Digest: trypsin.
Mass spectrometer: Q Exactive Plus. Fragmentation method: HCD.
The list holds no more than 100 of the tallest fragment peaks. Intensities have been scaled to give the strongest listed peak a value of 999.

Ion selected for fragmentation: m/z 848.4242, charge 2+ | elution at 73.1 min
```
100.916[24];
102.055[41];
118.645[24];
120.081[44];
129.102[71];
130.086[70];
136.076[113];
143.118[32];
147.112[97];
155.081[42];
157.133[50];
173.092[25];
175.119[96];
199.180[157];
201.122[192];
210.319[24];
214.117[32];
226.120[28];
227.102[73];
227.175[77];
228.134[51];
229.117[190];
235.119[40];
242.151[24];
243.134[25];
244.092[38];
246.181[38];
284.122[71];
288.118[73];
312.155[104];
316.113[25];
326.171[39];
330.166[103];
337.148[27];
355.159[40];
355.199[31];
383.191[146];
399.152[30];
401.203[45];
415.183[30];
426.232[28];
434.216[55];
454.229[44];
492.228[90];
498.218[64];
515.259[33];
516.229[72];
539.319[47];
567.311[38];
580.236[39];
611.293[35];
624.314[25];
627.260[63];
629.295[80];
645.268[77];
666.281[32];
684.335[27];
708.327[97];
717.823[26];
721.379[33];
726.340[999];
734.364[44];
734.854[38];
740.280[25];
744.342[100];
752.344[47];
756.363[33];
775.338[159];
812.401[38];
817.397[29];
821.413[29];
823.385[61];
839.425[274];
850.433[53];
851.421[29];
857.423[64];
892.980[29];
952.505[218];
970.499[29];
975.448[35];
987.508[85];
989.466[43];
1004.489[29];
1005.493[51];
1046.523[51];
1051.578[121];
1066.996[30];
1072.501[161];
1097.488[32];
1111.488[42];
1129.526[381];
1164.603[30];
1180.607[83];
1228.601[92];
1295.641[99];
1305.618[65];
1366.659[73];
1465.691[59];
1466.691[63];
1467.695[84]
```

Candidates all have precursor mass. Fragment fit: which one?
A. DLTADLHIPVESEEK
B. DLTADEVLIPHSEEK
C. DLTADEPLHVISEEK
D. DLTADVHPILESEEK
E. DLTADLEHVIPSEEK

Result: B, DLTADEVLIPHSEEK.

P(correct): 0.99
Peaks accounted for: y6 (726.340) | y7 (839.425) | y8 (952.505) | a2 (201.122) | b2 (229.117) | int(LI-CO) (199.180) | b4-H2O (383.191) | y9 (1051.578) | b3-H2O (312.155) | b3 (330.166) | b7 (744.342) | y11 (1295.641) | y1 (147.112) | y6-H2O (708.327) | y4 (492.228) | y10 (1180.607) | y5 (629.295) | int(LI) (227.175) | b6 (645.268) | int(TAD) (288.118) | b5 (516.229) | y1-H2O (129.102) | y1-NH3 (130.086) | b5-H2O (498.218) | b8 (857.423) | b6-H2O (627.260) | b4 (401.203) | y13 2+ (734.364) | int(TA-H2O) (155.081) | immonium E (102.055) | int(PH) (235.119) | int(PHSEE) (580.236) | int(ADEV) (415.183) | y7-H2O (821.413) | b9 (970.499) | int(TA) (173.092) | int(ADE) (316.113)